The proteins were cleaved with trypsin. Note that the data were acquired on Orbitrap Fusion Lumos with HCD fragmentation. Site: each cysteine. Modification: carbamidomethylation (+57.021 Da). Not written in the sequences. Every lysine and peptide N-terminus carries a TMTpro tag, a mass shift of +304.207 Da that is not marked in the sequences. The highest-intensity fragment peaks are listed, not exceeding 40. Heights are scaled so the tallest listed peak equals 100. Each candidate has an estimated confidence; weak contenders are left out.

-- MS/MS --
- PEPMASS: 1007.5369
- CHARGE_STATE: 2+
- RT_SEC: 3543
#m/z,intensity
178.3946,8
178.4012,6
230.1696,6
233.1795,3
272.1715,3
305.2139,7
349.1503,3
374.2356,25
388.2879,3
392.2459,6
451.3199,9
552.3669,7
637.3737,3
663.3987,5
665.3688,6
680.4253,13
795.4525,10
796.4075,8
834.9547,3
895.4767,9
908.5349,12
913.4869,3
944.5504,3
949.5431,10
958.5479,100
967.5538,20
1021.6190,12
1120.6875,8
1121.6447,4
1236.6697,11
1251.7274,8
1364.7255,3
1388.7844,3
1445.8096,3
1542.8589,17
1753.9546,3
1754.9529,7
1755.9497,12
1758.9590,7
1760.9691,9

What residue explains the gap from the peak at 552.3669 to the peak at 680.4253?
They sit 128.0584 apart, and that matches glutamine (Q) (residue mass 128.0586).

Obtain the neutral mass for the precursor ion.
2013.059 Da, i.e. (m/z − 1.00728) × 2.

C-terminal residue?
Lysine, symbol K.

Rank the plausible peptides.
- S[Phospho]PGHMVILDQTK (confident)

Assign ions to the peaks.
305.2139 is intact tag; 451.3199 is y1; 552.3669 is y2; 663.3987 is y3-NH3; 665.3688 is b4-H3PO4; 680.4253 is y3; 795.4525 is y4; 796.4075 is b5-H3PO4; 895.4767 is b6-H3PO4; 908.5349 is y5; 958.5479 is prec-H3PO4²⁺; 1021.6190 is y6; 1120.6875 is y7; 1121.6447 is b8-H3PO4; 1236.6697 is b9-H3PO4; 1251.7274 is y8; 1364.7255 is b10-H3PO4; 1388.7844 is y9; 1445.8096 is y10; 1542.8589 is y11

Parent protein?
SAFB-like transcription modulator (SLTM, Q9NWH9), residues 553 to 564.

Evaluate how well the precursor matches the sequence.
The calculated m/z is 1007.5380, so the error is -1.1 ppm.

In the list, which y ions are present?
y1, y2, y3, y4, y5, y6, y7, y8, y9, y10 and y11.

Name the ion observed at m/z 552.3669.
It is y2 at m/z 552.3669: the last 2 residues (TK), charge 1+.